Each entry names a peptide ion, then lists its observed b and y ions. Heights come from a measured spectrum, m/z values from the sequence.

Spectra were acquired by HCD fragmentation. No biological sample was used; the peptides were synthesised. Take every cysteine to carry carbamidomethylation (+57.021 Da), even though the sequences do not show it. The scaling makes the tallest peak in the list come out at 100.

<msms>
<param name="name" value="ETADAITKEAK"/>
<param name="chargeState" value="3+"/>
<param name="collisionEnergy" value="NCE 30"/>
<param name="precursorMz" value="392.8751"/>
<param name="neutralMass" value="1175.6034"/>
<mz_array>147.113 218.150 231.098 238.147 288.671 345.213 347.193 380.732 438.245 473.764 475.287 524.288 576.335 689.419 760.456 875.483</mz_array>
<intensity_array>18 37 2 2 8 21 18 38 50 48 21 4 100 31 20 12</intensity_array>
<label>"y1" "y2" "b2" "y4 2+" "y5 2+" "y6 2+" "y3" "y7 2+" "y8 2+" "y9 2+" "y4" "y10 2+" "y5" "y6" "y7" "y8"</label>
</msms>

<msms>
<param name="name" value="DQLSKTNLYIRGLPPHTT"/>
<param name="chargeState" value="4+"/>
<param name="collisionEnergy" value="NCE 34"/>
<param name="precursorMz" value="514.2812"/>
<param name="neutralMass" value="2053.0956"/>
<mz_array>120.066 221.113 244.093 276.642 357.177 358.172 439.746 455.225 461.258 496.288 537.639 552.278 566.318 566.649 577.819 604.344 634.362 691.383 695.378 741.907 751.920 787.394 805.954 849.470 1154.632</mz_array>
<intensity_array>30 32 100 6 5 9 3 8 2 23 14 37 2 33 28 30 9 10 2 24 2 3 6 6 1</intensity_array>
<label>"y1" "y2" "b2" "y5 2+" "b3" "y3" "y8 2+" "y4" "y12 3+" "y9 2+" "y14 3+" "y5" "b15 3+" "y15 3+" "y10 2+" "y16 3+" "y11 2+" "y12 2+" "b12 2+" "y13 2+" "b13 2+" "b7" "y14 2+" "y15 2+" "y10"</label>
</msms>

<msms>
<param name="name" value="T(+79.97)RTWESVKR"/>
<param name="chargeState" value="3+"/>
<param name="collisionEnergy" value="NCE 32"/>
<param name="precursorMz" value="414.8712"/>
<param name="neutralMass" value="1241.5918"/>
<mz_array>175.119 201.645 245.161 303.214 309.682 402.282 402.722 453.246 489.314 531.296 618.357</mz_array>
<intensity_array>34 6 37 50 2 31 2 3 100 3 25</intensity_array>
<label>"y1" "y3 2+" "y4 2+" "y2" "y5 2+" "y3" "y6 2+" "y7 2+" "y4" "y8 2+" "y5"</label>
</msms>

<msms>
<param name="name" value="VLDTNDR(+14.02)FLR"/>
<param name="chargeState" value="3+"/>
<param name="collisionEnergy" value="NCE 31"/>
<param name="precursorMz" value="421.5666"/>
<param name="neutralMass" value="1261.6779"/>
<mz_array>175.119 213.160 288.203 303.198 417.733 435.271 468.257 525.770 582.312</mz_array>
<intensity_array>17 6 3 25 2 5 60 100 79</intensity_array>
<label>"y1" "b2" "y2" "y4 2+" "y6 2+" "y3" "y7 2+" "y8 2+" "y9 2+"</label>
</msms>

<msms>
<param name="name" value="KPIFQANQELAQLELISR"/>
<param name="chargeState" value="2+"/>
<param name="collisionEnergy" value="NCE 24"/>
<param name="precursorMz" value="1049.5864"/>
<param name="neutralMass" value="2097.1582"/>
<mz_array>262.151 339.239 486.307 488.319 985.539 1484.807</mz_array>
<intensity_array>100 100 50 50 100 50</intensity_array>
<label>"y2" "b3" "b4" "y4" "y17 2+" "y13"</label>
</msms>

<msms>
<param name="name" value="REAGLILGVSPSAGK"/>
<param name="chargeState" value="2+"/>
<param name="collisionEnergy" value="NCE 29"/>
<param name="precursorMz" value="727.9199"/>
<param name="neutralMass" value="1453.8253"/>
<mz_array>147.113 204.134 275.171 286.151 362.203 377.235 405.745 455.279 459.256 498.795 527.294 546.288 626.356 640.378 645.357 702.378 753.462 810.483 815.462 909.552 928.546 996.584 1180.668 1251.706 1298.731 1308.727</mz_array>
<intensity_array>19 50 27 2 3 3 9 8 100 14 5 78 2 30 7 35 37 17 19 80 6 96 18 37 3 19</intensity_array>
<label>"y1" "y2" "y3" "b2" "y4" "b7 2+" "b8 2+" "b9 2+" "y5" "b10 2+" "b5" "y6" "b13 2+" "b6" "y7" "y8" "b7" "b8" "y9" "b9" "y10" "b10" "b12" "b13" "y14" "b14"</label>
</msms>

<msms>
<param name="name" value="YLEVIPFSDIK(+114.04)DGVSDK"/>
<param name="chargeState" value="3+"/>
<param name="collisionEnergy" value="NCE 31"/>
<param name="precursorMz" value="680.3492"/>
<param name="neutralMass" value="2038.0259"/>
<mz_array>147.113 262.140 277.155 349.172 406.197 431.717 488.259 505.266 545.772 589.288 618.350 620.289 662.823 711.349 767.893 817.425 862.427 881.947 975.511 1090.537 1177.570 1324.638 1421.691</mz_array>
<intensity_array>3 2 24 6 13 1 3 17 1 2 2 8 3 100 21 1 10 4 3 4 11 4 17</intensity_array>
<label>"y1" "y2" "b2" "y3" "b3" "y7 2+" "y8 2+" "b4" "y9 2+" "y10 2+" "b5" "y6" "y11 2+" "y12 2+" "y13 2+" "y14 2+" "y7" "y15 2+" "y8" "y9" "y10" "y11" "y12"</label>
</msms>

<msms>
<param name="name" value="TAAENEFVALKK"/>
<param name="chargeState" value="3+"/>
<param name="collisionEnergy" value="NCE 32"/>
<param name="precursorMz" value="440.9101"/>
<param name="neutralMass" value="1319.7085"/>
<mz_array>147.113 173.092 230.168 244.129 275.208 279.702 353.237 373.172 388.292 417.758 459.329 474.779 487.215 539.301 558.397 574.819 610.338 616.257 705.466 834.508 948.551 1077.594</mz_array>
<intensity_array>25 100 3 10 43 4 3 4 24 1 74 13 7 9 49 16 4 13 35 12 24 4</intensity_array>
<label>"y1" "b2" "y4 2+" "b3" "y2" "y5 2+" "y6 2+" "b4" "y3" "y7 2+" "y4" "y8 2+" "b5" "y9 2+" "y5" "y10 2+" "y11 2+" "b6" "y6" "y7" "y8" "y9"</label>
</msms>

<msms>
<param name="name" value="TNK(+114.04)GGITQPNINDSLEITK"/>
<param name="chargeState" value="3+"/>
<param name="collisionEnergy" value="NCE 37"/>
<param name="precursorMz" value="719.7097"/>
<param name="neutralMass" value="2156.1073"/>
<mz_array>147.113 216.098 248.160 361.245 393.709 458.236 490.287 515.257 572.279 603.371 622.330 685.363 686.359 690.403 786.410 805.430 914.469 919.473 1032.557 1146.600 1243.653</mz_array>
<intensity_array>60 34 100 58 10 62 42 12 22 15 15 61 24 52 25 39 20 95 28 22 46</intensity_array>
<label>"y1" "b2" "y2" "y3" "b7 2+" "b3" "y4" "b4" "b5" "y5" "y11 2+" "b6" "y12 2+" "y6" "b7" "y7" "b8" "y8" "y9" "y10" "y11"</label>
</msms>

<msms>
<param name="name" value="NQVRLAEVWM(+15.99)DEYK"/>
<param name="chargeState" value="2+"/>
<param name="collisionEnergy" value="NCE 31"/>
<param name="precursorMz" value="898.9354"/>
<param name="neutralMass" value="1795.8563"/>
<mz_array>147.113 243.109 310.176 342.177 439.219 498.278 554.246 622.316 682.399 701.281 777.885 811.442 887.360 910.510 986.429 1096.590 1243.625 1358.652 1487.695</mz_array>
<intensity_array>46 21 87 6 24 16 23 6 16 18 5 62 24 100 7 62 7 22 17</intensity_array>
<label>"y1" "b2" "y2" "b3" "y3" "b4" "y4" "b10 2+" "b6" "y5" "y12 2+" "b7" "y6" "b8" "y7" "b9" "b10" "b11" "b12"</label>
</msms>

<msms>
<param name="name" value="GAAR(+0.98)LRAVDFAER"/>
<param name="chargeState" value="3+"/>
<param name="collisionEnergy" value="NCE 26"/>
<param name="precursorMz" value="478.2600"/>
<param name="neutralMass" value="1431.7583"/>
<mz_array>129.066 175.119 200.103 261.637 304.162 313.690 319.151 349.209 357.188 375.199 482.254 522.267 529.791 538.796 617.339 626.373 637.294 652.857 697.410 736.362 807.400 911.506</mz_array>
<intensity_array>29 5 8 4 4 1 1 1 3 13 17 24 2 90 32 1 31 100 4 3 5 1</intensity_array>
<label>"b2" "y1" "b3" "y4 2+" "y2" "b6 2+" "y5 2+" "b7 2+" "b4" "y3" "y8 2+" "y4" "b10 2+" "y9 2+" "y10 2+" "b6" "y5" "y11 2+" "b7" "y6" "y7" "b9"</label>
</msms>